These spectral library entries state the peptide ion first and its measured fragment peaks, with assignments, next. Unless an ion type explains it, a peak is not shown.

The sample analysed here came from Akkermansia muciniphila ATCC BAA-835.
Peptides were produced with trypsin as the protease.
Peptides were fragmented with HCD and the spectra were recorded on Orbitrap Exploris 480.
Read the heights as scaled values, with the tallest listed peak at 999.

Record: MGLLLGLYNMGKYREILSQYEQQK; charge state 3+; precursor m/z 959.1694
mass=1287.681, height=157 "y21++"
mass=1231.137, height=546 "y20++"
mass=1222.620, height=93 "y20-NH3++"
mass=1174.592, height=999 "y19++"
mass=1166.093, height=111 "y19-NH3++"
mass=1146.085, height=136 "y18++"
mass=1089.541, height=329 "y17++"
mass=1023.516, height=47 "y8"
mass=1008.013, height=144 "y16++"
mass=953.493, height=53 "precursor-NH3+++"
mass=910.428, height=88 "y7"
mass=885.466, height=67 "y14++"
mass=858.786, height=64 "y21+++"
mass=695.335, height=45 "y5"
mass=585.346, height=53 "b6"
mass=528.326, height=59 "b5"
mass=500.327, height=81 "a5"
mass=415.239, height=239 "b4"
mass=403.231, height=44 "y3"
mass=397.283, height=69 "int. GLLL"
mass=387.243, height=154 "a4"
mass=302.153, height=517 "b3"
mass=284.196, height=120 "int. GLL"
mass=275.172, height=45 "y2"
mass=227.176, height=43 "int. LL"
mass=199.181, height=42 "int. LL-CO"
mass=189.069, height=151 "b2"
mass=147.113, height=48 "y1"
mass=136.075, height=63 "Imm-Y"
mass=129.102, height=243 "y1-H2O"
mass=104.053, height=46 "Imm-M"
mass=101.071, height=52 "Imm-Q"
Conf.: 0.99

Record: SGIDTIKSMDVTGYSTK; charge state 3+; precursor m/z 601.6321
mass=1216.589, height=274 "y11"
mass=1088.494, height=723 "y10"
mass=1048.496, height=356 "b10"
mass=1001.463, height=202 "y9"
mass=870.419, height=330 "y8"
mass=858.434, height=155 "y16++"
mass=829.920, height=99 "y15++"
mass=802.432, height=148 "b8"
mass=773.376, height=738 "y14++"
mass=764.871, height=259 "y14-NH3++"
mass=764.372, height=213 "y14-H2O++"
mass=755.391, height=316 "y7"
mass=715.866, height=163 "y13++"
mass=665.340, height=116 "y12++"
mass=656.325, height=999 "y6"
mass=608.798, height=380 "y11++"
mass=569.294, height=76 "b6-H2O"
mass=555.278, height=737 "y5"
mass=498.258, height=181 "y4"
mass=462.202, height=135 "int. KSMD"
mass=373.172, height=163 "b4"
mass=335.193, height=342 "y3"
mass=330.166, height=96 "int. IDT"
mass=328.666, height=78 "y6++"
mass=312.155, height=183 "int. IDT-H2O"
mass=258.145, height=205 "b3"
mass=248.160, height=190 "y2"
mass=242.185, height=96 "int. IK"
mass=230.150, height=87 "a3"
mass=229.118, height=122 "int. ID"
mass=217.082, height=156 "int. DT"
mass=171.114, height=78 "int. GI"
mass=147.113, height=125 "y1"
mass=145.061, height=236 "b2"
mass=143.118, height=155 "int. GI-CO"
mass=136.076, height=474 "Imm-Y"
mass=129.102, height=823 "y1-H2O"
mass=117.066, height=143 "a2"
Conf.: 0.99

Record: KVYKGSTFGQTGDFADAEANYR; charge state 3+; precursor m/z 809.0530
mass=1329.580, height=324 "y12"
mass=1228.517, height=592 "y11"
mass=1171.506, height=237 "y10"
mass=1099.489, height=190 "y20++"
mass=1096.576, height=235 "b10"
mass=1056.473, height=454 "y9"
mass=968.514, height=231 "b9"
mass=909.408, height=888 "y8"
mass=838.369, height=999 "y7"
mass=803.378, height=200 "precursor-NH3+++"
mass=803.060, height=201 "precursor-H2O+++"
mass=723.336, height=616 "y6"
mass=685.345, height=490 "b13++"
mass=652.297, height=408 "y5"
mass=523.258, height=301 "y4"
mass=175.119, height=517 "y1"
mass=136.076, height=464 "Imm-Y"
mass=120.081, height=419 "Imm-F"
mass=101.071, height=189 "Imm-Q"
Conf.: 0.99

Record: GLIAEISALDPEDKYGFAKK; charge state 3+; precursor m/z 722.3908
mass=1410.724, height=126 "y12"
mass=1297.647, height=305 "y11"
mass=1182.616, height=829 "y10"
mass=998.526, height=285 "y18++ 13C"
mass=998.028, height=190 "y18++"
mass=941.484, height=999 "y17++"
mass=905.962, height=625 "y16++"
mass=897.453, height=138 "y16-NH3++"
mass=896.950, height=114 "y16-H2O++"
mass=841.451, height=584 "y15++"
mass=784.902, height=801 "y14++"
mass=741.385, height=261 "y13++"
mass=716.378, height=104 "precursor-H2O+++"
mass=713.400, height=126 "y6"
mass=705.864, height=168 "y12++"
mass=649.327, height=145 "y11++"
mass=591.812, height=573 "y10++"
mass=550.335, height=129 "y5"
mass=484.280, height=170 "b5"
mass=456.283, height=99 "a5"
mass=401.204, height=102 "int. AEIS"
mass=387.187, height=174 "int. SALD"
mass=355.233, height=130 "b4"
mass=314.173, height=198 "int. IAE"
mass=300.158, height=103 "int. ALD"
mass=284.197, height=416 "b3"
mass=201.088, height=153 "int. AE"
mass=200.139, height=134 "int. AK"
mass=185.128, height=265 "int. IA"
mass=171.113, height=281 "b2"
mass=157.133, height=300 "int. IA-CO"
mass=147.113, height=96 "y1"
mass=143.118, height=480 "a2"
mass=136.076, height=136 "Imm-Y"
mass=129.102, height=576 "y1-H2O"
mass=120.081, height=230 "Imm-F"
mass=102.055, height=127 "Imm-E"
Conf.: 0.99

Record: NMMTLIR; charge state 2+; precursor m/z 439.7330
mass=764.415, height=85 "y6"
mass=633.375, height=999 "y5"
mass=615.363, height=59 "y5-H2O"
mass=502.335, height=614 "y4"
mass=485.311, height=14 "y4-NH3"
mass=484.323, height=16 "y4-H2O"
mass=401.287, height=124 "y3"
mass=384.262, height=15 "y3-NH3"
mass=377.131, height=41 "b3"
mass=360.104, height=17 "b3-NH3"
mass=346.179, height=17 "int. MTL"
mass=328.169, height=31 "int. MTL-H2O"
mass=288.203, height=99 "y2"
mass=271.176, height=55 "y2-NH3"
mass=246.091, height=118 "b2"
mass=233.096, height=16 "int. MT"
mass=229.064, height=68 "b2-NH3"
mass=218.096, height=340 "a2"
mass=215.138, height=19 "int. TL"
mass=187.145, height=11 "int. TL-CO"
mass=175.119, height=130 "y1"
mass=158.093, height=12 "y1-NH3"
mass=104.053, height=135 "Imm-M"
Conf.: 0.99